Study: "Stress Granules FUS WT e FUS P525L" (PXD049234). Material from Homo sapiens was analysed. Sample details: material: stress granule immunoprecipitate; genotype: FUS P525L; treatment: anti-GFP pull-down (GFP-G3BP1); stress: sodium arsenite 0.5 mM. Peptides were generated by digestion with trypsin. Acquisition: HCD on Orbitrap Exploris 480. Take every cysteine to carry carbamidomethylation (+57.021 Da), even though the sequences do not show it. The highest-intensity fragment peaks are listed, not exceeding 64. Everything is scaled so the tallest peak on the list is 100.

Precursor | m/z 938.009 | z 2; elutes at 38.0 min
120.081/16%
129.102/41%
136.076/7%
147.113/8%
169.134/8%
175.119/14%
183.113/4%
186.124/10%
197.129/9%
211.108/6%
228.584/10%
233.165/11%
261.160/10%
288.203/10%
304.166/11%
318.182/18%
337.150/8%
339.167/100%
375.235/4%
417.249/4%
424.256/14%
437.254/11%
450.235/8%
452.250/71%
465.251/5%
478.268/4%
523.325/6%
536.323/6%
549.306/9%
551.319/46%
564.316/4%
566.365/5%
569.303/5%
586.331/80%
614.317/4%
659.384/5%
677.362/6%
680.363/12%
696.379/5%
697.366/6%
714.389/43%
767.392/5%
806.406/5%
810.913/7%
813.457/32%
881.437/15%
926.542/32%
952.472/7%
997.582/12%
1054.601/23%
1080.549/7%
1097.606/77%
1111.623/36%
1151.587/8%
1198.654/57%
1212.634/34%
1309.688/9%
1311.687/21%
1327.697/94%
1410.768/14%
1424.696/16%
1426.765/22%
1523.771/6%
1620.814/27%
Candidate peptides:
1) FLGFVVDPNQVNVAVTR - 99%
Calculated monoisotopic mass: 1874.0050 Da
Intensity explained: 21%
Cleavages seen: 9 of 16
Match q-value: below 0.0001
Taxon: Homo sapiens
Precursor neutral mass: 1874.003 Da
Assigned peaks: immonium F = 120.081, y1 = 175.119, a2 = 233.165, b2 = 261.160, int(GFV) = 304.166, b3 = 318.182, y3 = 375.235, int(LGFV) = 417.249, a4 = 437.254, b4 = 465.251, a5 = 536.323, y10^2 = 549.306, b5 = 564.316, y6 = 659.384, y10 = 1097.606, y11 = 1212.634, y13 = 1410.768